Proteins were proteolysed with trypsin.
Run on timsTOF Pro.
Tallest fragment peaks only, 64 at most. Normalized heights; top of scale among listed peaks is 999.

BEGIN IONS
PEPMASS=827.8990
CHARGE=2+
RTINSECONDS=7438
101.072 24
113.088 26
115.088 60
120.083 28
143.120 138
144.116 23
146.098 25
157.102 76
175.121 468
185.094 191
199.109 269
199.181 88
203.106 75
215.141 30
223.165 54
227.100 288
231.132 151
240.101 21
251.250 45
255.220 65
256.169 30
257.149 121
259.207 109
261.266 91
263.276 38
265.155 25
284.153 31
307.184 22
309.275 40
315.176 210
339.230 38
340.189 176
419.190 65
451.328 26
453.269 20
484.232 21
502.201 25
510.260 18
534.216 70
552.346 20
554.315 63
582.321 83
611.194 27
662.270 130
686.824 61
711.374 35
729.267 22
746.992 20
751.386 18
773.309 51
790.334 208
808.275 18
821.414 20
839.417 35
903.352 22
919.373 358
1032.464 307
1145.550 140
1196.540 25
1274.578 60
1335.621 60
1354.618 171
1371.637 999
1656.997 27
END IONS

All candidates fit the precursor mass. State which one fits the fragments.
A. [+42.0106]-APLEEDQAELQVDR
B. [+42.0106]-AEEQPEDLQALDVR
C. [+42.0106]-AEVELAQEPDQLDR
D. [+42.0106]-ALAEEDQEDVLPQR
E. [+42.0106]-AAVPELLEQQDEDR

(E)
Totals of matched b and y ions: 1 for A, 1 for B, 1 for C, 1 for D and 12 for E.

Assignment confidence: 0.99
Interpreted peaks: 1371.637 (y11), 175.121 (y1), 919.373 (y7), 1032.464 (y8), 790.334 (y6), 185.094 (b2), 340.189 (PEL internal), 1354.618 (y11-NH3), 1145.550 (y9), 662.270 (y5), 534.216 (y4), 419.190 (y3), 1274.578 (y10), 773.309 (y6-NH3), 256.169 (a3), 101.072 (imm(Q)), 453.269 (PELL internal), 510.260 (b5)